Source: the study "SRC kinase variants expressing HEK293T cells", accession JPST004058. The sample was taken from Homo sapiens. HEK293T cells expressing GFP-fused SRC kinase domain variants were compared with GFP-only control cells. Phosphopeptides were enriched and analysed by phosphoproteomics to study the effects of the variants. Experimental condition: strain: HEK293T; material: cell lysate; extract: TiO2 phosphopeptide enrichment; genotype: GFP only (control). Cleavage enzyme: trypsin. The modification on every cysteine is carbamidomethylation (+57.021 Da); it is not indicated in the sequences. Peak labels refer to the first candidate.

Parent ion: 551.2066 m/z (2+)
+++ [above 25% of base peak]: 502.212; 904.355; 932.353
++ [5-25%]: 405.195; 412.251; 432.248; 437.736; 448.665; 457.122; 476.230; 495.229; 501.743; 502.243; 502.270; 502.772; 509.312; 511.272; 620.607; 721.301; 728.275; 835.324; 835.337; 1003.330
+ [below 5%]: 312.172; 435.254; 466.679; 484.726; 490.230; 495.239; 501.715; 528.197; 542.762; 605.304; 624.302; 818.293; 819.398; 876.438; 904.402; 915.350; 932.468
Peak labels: 405.195 is y3 +EEK; 476.230 is y4 +A; 835.337 is y7 +DDE; 818.293 is y7-NH3; 904.355 is y8-H3PO4; 528.197 is b5-H3PO4; 728.275 is b7-H3PO4; 502.212 is precursor-H3PO4++
Potential peptides:
* VS[+79.9663]DDEAEEK	very strong, 99%
PTMs: phosphorylation on S2; Formula: C40H65N10O24P; Theoretical neutral mass: 1100.3911 Da; Explained intensity: 36%; Cleavages seen: 3 of 8; Source protein: Heat shock protein HSP 90-alpha (HSP90AA1, P07900); Organism: Homo sapiens; Neutral mass: 1100.399 Da; Cleavage: one end was not made by the enzyme; Residues whose order the peaks leave open: V1-S2, D3-E5, E7-K9